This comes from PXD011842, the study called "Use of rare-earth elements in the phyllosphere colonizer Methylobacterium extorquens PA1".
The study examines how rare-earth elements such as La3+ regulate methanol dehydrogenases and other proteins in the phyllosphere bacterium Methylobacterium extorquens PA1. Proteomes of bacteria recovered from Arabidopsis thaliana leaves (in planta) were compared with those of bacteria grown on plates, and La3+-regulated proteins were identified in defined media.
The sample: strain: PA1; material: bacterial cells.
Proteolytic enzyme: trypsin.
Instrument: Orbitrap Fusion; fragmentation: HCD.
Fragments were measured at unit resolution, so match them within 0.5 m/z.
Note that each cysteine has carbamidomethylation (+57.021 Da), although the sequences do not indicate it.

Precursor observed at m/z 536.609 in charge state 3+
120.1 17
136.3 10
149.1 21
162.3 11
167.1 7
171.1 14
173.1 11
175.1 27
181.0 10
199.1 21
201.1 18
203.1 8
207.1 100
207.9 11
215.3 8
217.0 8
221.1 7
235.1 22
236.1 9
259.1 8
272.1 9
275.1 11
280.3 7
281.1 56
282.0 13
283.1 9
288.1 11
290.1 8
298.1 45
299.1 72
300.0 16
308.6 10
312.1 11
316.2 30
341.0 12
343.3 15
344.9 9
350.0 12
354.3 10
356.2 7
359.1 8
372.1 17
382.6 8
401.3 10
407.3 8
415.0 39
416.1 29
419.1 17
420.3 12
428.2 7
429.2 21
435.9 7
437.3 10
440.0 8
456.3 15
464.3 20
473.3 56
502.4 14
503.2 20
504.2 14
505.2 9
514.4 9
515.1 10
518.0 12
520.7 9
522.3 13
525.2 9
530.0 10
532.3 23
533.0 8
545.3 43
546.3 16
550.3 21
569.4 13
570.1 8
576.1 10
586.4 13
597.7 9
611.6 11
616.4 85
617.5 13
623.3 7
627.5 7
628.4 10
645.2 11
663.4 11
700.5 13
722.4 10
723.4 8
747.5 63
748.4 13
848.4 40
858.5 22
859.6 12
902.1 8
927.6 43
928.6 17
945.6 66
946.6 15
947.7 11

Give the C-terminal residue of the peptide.
It is arginine (R).

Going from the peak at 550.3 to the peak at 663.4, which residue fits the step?
With a residue mass of 113.1, leucine or isoleucine (L/I) matches the gap of 113.1.

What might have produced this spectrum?
SFDSIIPTMAEQIR
Match confidence: very high, 99%

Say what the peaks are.
120.1 imm F, 175.1 y1, 207.1 a2, 217.0 b2-H2O, 235.1 b2, 288.1 y2, 419.1 b4-H2O, 437.3 b4, 473.3 y8(2+), 522.3 a5, 530.0 y9(2+), 532.3 b5-H2O or b10(2+), 545.3 y4, 546.3 y4 13C, 550.3 b5, 586.4 y10(2+), 616.4 y5, 617.5 y5 13C, 663.4 b6, 747.5 y6, 748.4 y6 13C, 848.4 y7, 945.6 y8, 946.6 y8 13C

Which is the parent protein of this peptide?
DUF2059 domain-containing protein (KEC54_12955, A0AAX3WLF7), residues 80 to 93 (shared; other genes: 2).

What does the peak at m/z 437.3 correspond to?
It is b4 at m/z 437.3: the first 4 residues (SFDS), charge 1+.

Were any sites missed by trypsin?
No, none.

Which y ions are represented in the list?
y1, y2, y4, y5, y6, y7, y8, y9 and y10.